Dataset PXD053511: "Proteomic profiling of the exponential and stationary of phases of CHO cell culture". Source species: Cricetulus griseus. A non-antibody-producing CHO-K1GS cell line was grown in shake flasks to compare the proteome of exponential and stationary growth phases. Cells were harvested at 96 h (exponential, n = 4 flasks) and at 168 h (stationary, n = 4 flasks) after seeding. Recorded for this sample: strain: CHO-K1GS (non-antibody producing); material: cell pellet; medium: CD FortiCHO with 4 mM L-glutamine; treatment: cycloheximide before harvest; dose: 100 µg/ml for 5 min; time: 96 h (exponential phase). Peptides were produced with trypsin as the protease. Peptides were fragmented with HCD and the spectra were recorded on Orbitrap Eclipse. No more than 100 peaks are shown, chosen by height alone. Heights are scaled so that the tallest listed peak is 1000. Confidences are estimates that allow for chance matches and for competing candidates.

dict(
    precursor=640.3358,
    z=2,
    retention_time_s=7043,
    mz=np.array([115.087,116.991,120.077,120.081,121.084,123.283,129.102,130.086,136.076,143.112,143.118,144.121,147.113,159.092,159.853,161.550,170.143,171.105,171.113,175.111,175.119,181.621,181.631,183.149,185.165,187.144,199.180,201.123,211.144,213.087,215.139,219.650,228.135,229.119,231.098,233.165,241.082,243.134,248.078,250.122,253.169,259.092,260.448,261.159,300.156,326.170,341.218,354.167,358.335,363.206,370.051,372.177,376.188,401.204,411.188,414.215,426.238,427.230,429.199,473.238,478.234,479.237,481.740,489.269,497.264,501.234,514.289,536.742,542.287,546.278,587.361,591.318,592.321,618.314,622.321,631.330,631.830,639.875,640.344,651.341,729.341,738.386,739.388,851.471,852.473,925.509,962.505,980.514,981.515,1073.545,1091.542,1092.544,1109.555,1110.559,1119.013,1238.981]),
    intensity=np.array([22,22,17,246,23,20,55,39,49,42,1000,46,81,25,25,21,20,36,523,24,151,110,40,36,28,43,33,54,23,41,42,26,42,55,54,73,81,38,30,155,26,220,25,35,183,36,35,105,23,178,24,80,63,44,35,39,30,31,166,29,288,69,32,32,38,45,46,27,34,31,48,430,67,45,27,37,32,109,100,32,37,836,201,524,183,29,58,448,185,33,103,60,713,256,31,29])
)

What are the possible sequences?
#1 GIEELFLDLCK, very strong, 99%

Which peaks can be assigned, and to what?
| m/z | ion |
|---|---|
| 120.081 | immonium F |
| 121.084 | immonium F iso1 |
| 129.102 | y1-18 |
| 130.086 | y1-17 |
| 143.118 | a2 |
| 144.121 | a2 iso1 |
| 147.113 | y1 |
| 171.113 | b2 |
| 201.123 | internal LD-28 |
| 215.139 | internal IE-28 |
| 229.119 | internal LD |
| 231.098 | internal EE-28 |
| 233.165 | internal LF-28 |
| 241.082 | internal EE-18 |
| 243.134 | internal IE |
| 250.122 | y2 |
| 259.092 | internal EE |
| 261.159 | internal LF |
| 300.156 | b3 |
| 354.167 | internal IEE-18 |
| 363.206 | y3 |
| 372.177 | internal IEE |
| 376.188 | internal FLD |
| 401.204 | a4 |
| 411.188 | b4-18 |
| 426.238 | y7^2 |
| 429.199 | b4 |
| 478.234 | y4 |
| 479.237 | y4 iso1 |
| 489.269 | internal LFLD |
| 514.289 | a5 |
| 542.287 | b5 |
| 546.278 | y9-18^2 |
| 591.318 | y5 |
| 592.321 | y5 iso1 |
| 631.330 | precursor-18^2 |
| 631.830 | precursor-18^2 iso1 |
| 738.386 | y6 |
| 739.388 | y6 iso1 |
| 851.471 | y7 |
| 852.473 | y7 iso1 |
| 962.505 | y8-18 |
| 980.514 | y8 |
| 981.515 | y8 iso1 |
| 1091.542 | y9-18 |
| 1092.544 | y9-18 iso1 |
| 1109.555 | y9 |
| 1110.559 | y9 iso1 |

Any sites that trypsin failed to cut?
None were missed.

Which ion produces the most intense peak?
At m/z 143.118: a2, corresponding to the first 2 residues (GI), charge 1+, minus CO.